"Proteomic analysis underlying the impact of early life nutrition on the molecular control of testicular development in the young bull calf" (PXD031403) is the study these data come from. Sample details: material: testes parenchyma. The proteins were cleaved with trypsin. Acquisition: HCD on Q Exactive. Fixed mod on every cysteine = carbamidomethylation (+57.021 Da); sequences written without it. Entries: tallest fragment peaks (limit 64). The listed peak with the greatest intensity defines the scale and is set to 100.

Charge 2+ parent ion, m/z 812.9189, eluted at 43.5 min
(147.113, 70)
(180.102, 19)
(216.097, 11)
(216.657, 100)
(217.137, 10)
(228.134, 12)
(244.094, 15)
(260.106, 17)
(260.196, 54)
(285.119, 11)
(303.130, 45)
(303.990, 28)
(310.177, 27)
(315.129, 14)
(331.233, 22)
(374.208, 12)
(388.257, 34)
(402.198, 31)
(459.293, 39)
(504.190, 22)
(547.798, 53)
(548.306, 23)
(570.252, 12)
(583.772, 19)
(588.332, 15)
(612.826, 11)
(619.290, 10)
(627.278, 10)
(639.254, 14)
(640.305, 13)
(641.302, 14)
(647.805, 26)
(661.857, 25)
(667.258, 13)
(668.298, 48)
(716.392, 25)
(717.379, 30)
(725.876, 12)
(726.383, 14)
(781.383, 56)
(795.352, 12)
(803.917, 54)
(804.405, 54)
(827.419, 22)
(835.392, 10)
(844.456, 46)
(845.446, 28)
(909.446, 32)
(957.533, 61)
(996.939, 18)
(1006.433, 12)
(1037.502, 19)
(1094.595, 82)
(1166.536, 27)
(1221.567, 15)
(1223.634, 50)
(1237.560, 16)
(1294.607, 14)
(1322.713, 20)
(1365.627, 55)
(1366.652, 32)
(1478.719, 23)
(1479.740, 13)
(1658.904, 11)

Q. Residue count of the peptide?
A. It has 15 residues.

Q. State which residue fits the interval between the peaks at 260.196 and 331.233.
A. The spacing of 71.037 matches alanine (A), whose residue mass is 71.037.

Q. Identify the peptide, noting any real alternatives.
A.
* SSQVEHLQQEAGALK: 99%

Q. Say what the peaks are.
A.
147.113	y1
216.097	internal SQ
228.134	internal QV
260.196	y2
285.119	b3-H2O
303.130	b3
331.233	y3
388.257	y4
402.198	b4
459.293	y5
547.798	y10++
583.772	b10++
588.332	y6
619.290	b11++
640.305	a6
647.805	b12++
661.857	y12++
668.298	b6
716.392	y7
717.379	y13-NH3++
725.876	y13++
726.383	y13++ iso1
781.383	b7
803.917	prec-H2O++
804.405	prec-NH3++
827.419	y8-NH3
844.456	y8
909.446	b8
957.533	y9
1037.502	b9
1094.595	y10
1166.536	b10
1223.634	y11
1237.560	b11
1294.607	b12
1322.713	y12
1365.627	b13
1478.719	b14

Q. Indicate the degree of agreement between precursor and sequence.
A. That is an error of +1.0 ppm, since the calculated m/z is 812.9181.